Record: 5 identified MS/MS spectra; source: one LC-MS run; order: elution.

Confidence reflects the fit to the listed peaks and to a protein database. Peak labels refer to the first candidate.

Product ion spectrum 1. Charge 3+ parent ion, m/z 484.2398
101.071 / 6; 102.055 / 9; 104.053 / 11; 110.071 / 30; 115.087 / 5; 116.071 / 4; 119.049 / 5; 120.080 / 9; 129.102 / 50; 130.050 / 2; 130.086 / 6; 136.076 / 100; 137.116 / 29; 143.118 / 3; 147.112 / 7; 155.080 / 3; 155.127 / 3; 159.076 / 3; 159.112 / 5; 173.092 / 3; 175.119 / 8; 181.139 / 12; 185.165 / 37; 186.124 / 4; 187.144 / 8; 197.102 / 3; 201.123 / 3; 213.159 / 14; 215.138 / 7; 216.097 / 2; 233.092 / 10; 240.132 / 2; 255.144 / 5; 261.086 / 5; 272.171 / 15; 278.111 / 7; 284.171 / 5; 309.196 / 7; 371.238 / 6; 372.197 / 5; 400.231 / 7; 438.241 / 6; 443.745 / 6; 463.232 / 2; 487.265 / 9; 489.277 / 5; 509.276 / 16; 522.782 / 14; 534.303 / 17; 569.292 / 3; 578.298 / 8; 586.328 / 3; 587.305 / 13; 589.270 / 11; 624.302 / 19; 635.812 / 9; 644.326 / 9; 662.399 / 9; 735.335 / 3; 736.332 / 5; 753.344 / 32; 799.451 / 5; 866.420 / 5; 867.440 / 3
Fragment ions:
imm(Y)	136.076
imm(H)	110.071
y4	534.303
y2	272.171
y9++	522.782
y10++	587.305
y11++	644.326
y8++	487.265
y11-NH3++	635.812
imm(E)	102.055
y5	662.399
y1	175.119
y10-H2O++	578.298
y6++	400.231
b2	278.111
y3	371.238
y7++	443.745
y2-NH3	255.144
b2-NH3	261.086
y6	799.451
y3++	186.124
internal-AS	159.076
Proposed peptide: YNEASSHKYVPR
Confidence: 99%
Molecular formula: C64H95N19O20
Theoretical neutral mass: 1449.7001 Da
Mass error: -1.7 ppm
Bond coverage: 11 of 11
Protein match: Tubulin beta-3 chain (TUBB3, Q13509)

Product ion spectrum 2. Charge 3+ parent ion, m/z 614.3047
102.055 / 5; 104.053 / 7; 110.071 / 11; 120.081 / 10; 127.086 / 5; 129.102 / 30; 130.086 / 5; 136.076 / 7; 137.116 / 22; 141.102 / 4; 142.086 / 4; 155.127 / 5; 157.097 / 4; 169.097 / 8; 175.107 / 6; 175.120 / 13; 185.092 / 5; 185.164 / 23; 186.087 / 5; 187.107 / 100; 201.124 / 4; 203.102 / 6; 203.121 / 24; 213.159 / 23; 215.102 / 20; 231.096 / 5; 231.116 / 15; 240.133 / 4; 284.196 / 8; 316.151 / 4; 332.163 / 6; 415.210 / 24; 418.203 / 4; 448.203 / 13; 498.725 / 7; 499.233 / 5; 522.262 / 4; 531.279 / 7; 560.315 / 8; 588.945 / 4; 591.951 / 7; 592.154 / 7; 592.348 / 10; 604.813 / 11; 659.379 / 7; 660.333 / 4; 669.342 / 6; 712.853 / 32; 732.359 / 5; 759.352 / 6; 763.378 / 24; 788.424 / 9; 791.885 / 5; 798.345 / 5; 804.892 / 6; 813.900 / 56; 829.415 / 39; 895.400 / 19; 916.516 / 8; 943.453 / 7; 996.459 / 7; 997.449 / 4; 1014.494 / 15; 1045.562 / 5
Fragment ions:
a2	187.107
y13++	813.900
y11++	712.853
y12++	763.378
b2	215.102
y1	175.120
y9++	604.813
y6	788.424
y7	916.516
y4	531.279
imm(Y)	136.076
y5	659.379
y13-H2O++	804.892
internal-TT-CO	175.107
internal-TT	203.102
y10++	669.342
y8	1045.562
imm(E)	102.055
internal-TT-H2O	185.092
internal-VT	201.124
y3	418.203
y10-H2O++	660.333
b3	316.151
Proposed peptide: DVTTSEYEKEKLNER
Confidence: 99%
Molecular formula: C77H125N21O31
Theoretical neutral mass: 1839.8850 Da
Mass error: +3.9 ppm
Bond coverage: 12 of 14
Protein match: 60 kDa heat shock protein, mitochondrial (HSPD1, P10809)

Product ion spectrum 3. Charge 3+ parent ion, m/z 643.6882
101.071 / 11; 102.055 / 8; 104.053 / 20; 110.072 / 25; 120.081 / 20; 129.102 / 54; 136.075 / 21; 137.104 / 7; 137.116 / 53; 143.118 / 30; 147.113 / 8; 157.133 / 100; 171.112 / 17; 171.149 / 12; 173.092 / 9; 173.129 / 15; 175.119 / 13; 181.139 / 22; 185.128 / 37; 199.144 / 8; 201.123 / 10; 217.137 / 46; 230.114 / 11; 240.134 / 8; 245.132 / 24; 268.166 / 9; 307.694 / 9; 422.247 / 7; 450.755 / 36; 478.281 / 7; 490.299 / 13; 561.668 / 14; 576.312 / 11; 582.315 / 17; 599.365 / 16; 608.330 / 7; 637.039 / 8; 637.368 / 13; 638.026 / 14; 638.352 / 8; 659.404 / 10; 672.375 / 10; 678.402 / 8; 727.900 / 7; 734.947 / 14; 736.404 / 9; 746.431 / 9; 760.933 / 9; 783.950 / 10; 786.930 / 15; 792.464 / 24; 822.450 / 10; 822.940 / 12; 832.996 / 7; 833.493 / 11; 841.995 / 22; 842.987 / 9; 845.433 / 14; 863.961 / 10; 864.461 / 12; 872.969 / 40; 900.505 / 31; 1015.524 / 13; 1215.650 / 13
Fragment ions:
a2	157.133
y16++	872.969
b2	185.128
y8++	450.755
y8	900.505
y16+++	582.315
y14++	786.930
y11	1215.650
y1	175.119
y9	1015.524
y16-NH3++	864.461
imm(Q)	101.071
y16-H2O++	863.961
y5	659.404
y12++	672.375
y15++	822.450
y6	746.431
b3-H2O	268.166
y13++	736.404
y13-NH3++	727.900
y11++	608.330
y7++	422.247
Proposed peptide: AITATQKTVDGPSGKLWR
Confidence: 99%
Molecular formula: C85H141N25O26
Theoretical neutral mass: 1928.0480 Da
Mass error: -2.7 ppm
Bond coverage: 12 of 17
Protein match: Glyceraldehyde-3-phosphate dehydrogenase (GAPDH, P04406)

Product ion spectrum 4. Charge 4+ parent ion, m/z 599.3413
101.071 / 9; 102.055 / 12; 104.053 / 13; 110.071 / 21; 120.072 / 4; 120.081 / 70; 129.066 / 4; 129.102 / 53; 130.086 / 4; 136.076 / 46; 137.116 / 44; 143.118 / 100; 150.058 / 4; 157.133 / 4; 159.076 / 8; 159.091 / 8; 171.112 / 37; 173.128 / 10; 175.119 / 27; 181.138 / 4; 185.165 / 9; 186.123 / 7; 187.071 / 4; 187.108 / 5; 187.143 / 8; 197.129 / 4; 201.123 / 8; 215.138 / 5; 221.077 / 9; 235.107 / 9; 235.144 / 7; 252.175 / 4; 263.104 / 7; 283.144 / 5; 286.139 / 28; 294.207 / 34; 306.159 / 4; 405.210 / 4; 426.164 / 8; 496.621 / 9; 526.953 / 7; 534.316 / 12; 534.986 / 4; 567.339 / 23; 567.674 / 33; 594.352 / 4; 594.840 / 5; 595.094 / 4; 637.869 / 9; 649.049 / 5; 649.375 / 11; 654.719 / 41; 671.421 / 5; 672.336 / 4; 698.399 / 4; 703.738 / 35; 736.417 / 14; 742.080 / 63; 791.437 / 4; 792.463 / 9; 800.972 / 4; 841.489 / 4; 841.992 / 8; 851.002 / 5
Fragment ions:
a2	143.118
imm(F)	120.081
y19+++	742.080
imm(Y)	136.076
y17+++	654.719
b2	171.112
y18+++	703.738
y4++	294.207
y15+++ isotope	567.674
b3	286.139
y1	175.119
y15+++	567.339
y14+++	534.316
internal-SI-CO	173.128
internal-FS	235.107
y13+++	496.621
y11++	637.869
y14-NH3++	792.463
internal-DFY	426.164
internal-SI	201.123
y15-NH3++	841.992
internal-AD-CO	159.076
internal-DF	263.104
prec-H2O++++	594.840
prec-H2O++++ isotope	595.094
y14++	800.972
internal-GFSI	405.210
internal-AD	187.071
Proposed peptide: GLDFYVVLGRPGFSIADKKRR
Confidence: 90%
Molecular formula: C110H176N32O28
Theoretical neutral mass: 2393.3332 Da
Mass error: +1.2 ppm
Bond coverage: 9 of 20
Protein match: Large ribosomal subunit protein uL5 (RPL11, P62913)

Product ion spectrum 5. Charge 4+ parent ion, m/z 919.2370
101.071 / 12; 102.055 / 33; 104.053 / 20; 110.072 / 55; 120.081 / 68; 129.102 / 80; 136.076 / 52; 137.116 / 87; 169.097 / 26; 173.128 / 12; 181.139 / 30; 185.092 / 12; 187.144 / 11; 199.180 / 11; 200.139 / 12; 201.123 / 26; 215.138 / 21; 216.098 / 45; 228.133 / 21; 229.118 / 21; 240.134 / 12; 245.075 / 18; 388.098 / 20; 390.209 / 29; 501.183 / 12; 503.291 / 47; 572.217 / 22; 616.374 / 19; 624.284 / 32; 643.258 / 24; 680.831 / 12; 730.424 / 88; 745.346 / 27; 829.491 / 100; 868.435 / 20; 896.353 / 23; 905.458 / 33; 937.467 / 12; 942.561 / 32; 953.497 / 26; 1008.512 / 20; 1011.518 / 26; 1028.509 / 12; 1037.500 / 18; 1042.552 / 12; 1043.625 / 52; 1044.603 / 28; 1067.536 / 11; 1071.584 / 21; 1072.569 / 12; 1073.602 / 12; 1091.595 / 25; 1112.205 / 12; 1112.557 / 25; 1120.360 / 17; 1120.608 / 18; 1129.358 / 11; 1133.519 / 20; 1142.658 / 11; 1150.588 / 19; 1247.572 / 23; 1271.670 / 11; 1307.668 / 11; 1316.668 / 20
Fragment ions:
y7	829.491
y6	730.424
imm(F)	120.081
y9	1043.625
y4	503.291
b2	216.098
imm(E)	102.055
y8	942.561
b11++	624.284
y3	390.209
b13++	745.346
b11	1247.572
b10	1133.519
y5	616.374
b12++	680.831
b24-NH3++	1307.668
Proposed peptide: TNFDAERDALNIETAIKTKGVDEVTIVNILTNR
Confidence: 90%
Molecular formula: C158H265N45O55
Theoretical neutral mass: 3672.9323 Da
Mass error: -3.6 ppm
Bond coverage: 12 of 32
Protein match: Annexin A2 (ANXA2, P07355)

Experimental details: Species: Homo sapiens. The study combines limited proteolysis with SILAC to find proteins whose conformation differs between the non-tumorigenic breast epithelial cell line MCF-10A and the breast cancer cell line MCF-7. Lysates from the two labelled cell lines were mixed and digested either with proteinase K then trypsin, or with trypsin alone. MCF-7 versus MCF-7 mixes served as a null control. Conditions of this sample: material: cell lysate; method: SILAC, Q Exactive; silac pair: MCF-10A vs MCF-7. Fragmented by HCD.